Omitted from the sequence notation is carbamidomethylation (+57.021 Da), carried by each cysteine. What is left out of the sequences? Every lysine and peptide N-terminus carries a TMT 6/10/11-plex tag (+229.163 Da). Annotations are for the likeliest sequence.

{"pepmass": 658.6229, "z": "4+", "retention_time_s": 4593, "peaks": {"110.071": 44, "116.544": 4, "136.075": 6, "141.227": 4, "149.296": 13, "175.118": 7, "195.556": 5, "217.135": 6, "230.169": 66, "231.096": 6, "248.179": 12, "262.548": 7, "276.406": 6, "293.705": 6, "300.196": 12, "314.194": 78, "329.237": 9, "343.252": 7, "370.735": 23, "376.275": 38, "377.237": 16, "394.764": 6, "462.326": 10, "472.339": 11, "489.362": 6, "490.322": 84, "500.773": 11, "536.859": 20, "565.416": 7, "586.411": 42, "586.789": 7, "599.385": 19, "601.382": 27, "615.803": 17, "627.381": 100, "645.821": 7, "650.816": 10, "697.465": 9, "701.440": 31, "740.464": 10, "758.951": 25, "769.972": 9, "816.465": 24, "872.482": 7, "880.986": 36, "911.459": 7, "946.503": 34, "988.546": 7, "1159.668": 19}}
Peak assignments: y1 (376.275); y2 (489.362); y3 (586.411); y4++ (472.339); y5++ (536.859); y6++ (601.382); y8++ (701.440); y9++ (758.951); y10++ (816.465); y11++ (880.986); y12++ (946.503); b1 (377.237); b2 (490.322); b3 (627.381); b3++ (314.194); b4 (740.464); b4++ (370.735); b6++ (500.773); b8++ (615.803); a2 (462.326); a3 (599.385); imm. H (110.071); intact tag (230.169)
Peptide call: FLHIMEDDSIEEKPLK
Certainty: 0.99
Elemental formula: C111[13C]12H198N23[15N]3O34S
Calculated monoisotopic mass: 2630.4598 Da
Error: +1.0 ppm
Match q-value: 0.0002
Organism: Mus musculus
Stretches of unproven order: S9-I10

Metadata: Species listed for the study: Homo sapiens and Mus musculus. The sample: method: TMT isobaric labelling, high pH reversed-phase fractionation, nanoLC-MS/MS DDA; fraction: fraction 3. The protease used was trypsin. Fragmentation used: HCD.